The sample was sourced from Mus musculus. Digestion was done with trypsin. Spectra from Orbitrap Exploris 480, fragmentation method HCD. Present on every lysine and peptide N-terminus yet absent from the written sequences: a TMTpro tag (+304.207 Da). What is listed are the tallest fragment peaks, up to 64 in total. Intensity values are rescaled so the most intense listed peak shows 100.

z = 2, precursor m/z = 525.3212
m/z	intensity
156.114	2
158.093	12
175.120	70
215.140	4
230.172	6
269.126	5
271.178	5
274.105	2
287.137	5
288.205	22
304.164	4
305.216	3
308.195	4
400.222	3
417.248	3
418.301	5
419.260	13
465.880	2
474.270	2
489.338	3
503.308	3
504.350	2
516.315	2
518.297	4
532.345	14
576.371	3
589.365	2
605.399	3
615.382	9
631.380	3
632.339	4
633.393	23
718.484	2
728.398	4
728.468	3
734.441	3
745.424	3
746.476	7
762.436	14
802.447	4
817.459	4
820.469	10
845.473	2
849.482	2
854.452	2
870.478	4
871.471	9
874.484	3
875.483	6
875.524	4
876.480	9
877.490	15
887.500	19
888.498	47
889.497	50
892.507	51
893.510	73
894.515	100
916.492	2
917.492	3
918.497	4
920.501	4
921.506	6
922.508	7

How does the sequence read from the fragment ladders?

The precursor at m/z 525.3212, charge 2+, has a neutral mass of 1048.628 Da.

With water plus a proton (19.018) as the starting point, the y ladder from the C-terminus reads:
y1 175.120: +156.102 = R
y2 288.205: +113.085 = L/I
y3 417.248: +129.043 = E
y4 474.270: +57.022 = G
y6 632.339: +158.069 = a gap that could be A + S, or G + T
How far from the last y ion to MH+? 417.30 = L/I with the terminal +304.21

The b series is read from the N-terminus and starts from a proton (1.007):
b1 418.301: +417.294 = L/I with the terminal +304.21
b2 489.338: +71.037 = A
b3 576.371: +87.033 = S
b4 633.393: +57.022 = G
b5 762.436: +129.043 = E
b6 875.524: +113.088 = L/I
Interval from the last b ion to the full peptide (MH+ less H2O): 156.10 = R

LASGELR is the matched peptide, and its calculated mass is 1048.620 Da. The steps do not tell L from I, so the letters chosen there are not shown by the ladders.

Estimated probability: 0.95
Identified fragments: 158.093 y1-NH3 | 175.120 y1 | 271.178 y2-NH3 | 274.105 internal SGE | 288.205 y2 | 305.216 intact tag | 400.222 y3-NH3 | 417.248 y3 | 418.301 b1 | 474.270 y4 | 489.338 b2 | 516.315 prec-H2O(2+) | 576.371 b3 | 605.399 a4 | 615.382 b4-H2O | 632.339 y6 | 633.393 b4 | 734.441 a5 | 762.436 b5 | 875.524 b6